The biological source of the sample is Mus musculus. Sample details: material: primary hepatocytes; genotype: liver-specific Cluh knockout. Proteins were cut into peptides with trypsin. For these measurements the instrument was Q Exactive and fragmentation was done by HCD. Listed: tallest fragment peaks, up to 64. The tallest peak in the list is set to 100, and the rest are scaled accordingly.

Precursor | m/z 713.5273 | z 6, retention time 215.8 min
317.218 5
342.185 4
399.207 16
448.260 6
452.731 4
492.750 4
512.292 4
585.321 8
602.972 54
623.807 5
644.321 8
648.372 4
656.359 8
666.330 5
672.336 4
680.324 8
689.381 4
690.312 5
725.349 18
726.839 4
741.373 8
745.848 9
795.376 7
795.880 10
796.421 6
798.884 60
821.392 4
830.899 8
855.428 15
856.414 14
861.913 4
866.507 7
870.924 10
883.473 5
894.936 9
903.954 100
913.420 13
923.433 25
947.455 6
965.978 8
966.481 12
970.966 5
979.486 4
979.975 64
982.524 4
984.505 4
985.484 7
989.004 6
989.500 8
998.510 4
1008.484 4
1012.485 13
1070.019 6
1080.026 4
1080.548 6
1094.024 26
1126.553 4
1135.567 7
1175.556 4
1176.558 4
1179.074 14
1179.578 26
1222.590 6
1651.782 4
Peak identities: 317.22 [y(3)]; 448.26 [y(4)]; 585.32 [y(5)]; 656.36 [y(6)]; 883.47 [y(8)]; 998.51 [y(9)]; 1135.57 [y(10)]; 725.35 [y(13)(2+)]; 798.88 [y(14)(2+)]; 855.43 [y(15)(2+)]; 903.95 [y(16)(2+)]; 602.97 [y(16)(3+)]; 989.00 [y(18)(2+)]; 741.37 [b(8)]; 913.42 [b(10)]; 1012.49 [b(11)]; 1175.56 [b(12)]; 1651.78 [b(16)]; 923.43 [b(18)(2+)]; 979.98 [b(19)(2+)]; 1094.02 [b(21)(2+)]; 1179.07 [b(23)(2+)]; 623.81 [y(11)-17(2+)]; 970.97 [b(19)-18(2+)]; 342.19 [internal IPM]; 399.21 [internal GIPM]; 512.29 [internal PMIGI]; 672.34 [internal PLFGEQ]; 989.50 [y(18)(2+) M+1]; 1176.56 [b(12) M+1]; 1179.58 [b(23)(2+) M+1]
Candidate: AFVTHGGAN[Deamidated]GVYEAIYHGIPMIGIPLFGEQHDNIAHMVAK
Confidence in the match: strong
PTMs: deamidation on N9
Elemental formula: C195H291N51O54S2
Monoisotopic mass: 4275.1034 Da
Intensity explained: 72%
Bond coverage: 21 of 39
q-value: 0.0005
Neutral mass: 4275.120 Da